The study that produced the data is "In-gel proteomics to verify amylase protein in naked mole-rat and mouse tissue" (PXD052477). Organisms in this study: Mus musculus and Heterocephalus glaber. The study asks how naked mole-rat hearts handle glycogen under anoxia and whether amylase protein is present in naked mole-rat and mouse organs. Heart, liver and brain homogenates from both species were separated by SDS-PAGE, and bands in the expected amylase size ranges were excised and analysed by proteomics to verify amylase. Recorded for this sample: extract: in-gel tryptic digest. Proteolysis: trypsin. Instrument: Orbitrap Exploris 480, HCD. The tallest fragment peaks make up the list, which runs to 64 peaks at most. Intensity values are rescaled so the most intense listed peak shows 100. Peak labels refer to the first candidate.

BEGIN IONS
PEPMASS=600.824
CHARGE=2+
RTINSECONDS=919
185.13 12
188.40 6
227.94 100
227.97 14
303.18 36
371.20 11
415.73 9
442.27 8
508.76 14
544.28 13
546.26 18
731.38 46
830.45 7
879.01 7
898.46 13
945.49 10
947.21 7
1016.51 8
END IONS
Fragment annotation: 185.13 is b(2), 303.18 is y(2), 371.20 is b(4), 415.73 is y(8)(2+), 508.76 is y(10)(2+), 544.28 is y(11)(2+), 546.26 is y(5), 731.38 is y(7), 830.45 is y(8), 898.46 is b(10), 945.49 is y(9), 1016.51 is y(10)
Best match: LAADVGKGADQR (high, 99%)
Modified residues: none
Molecular formula: C49H85N17O18
Theoretical neutral mass: 1199.6258 Da
Matched intensity: 58%
Bonds covered: 7 of 11
Neutral mass: 1199.633 Da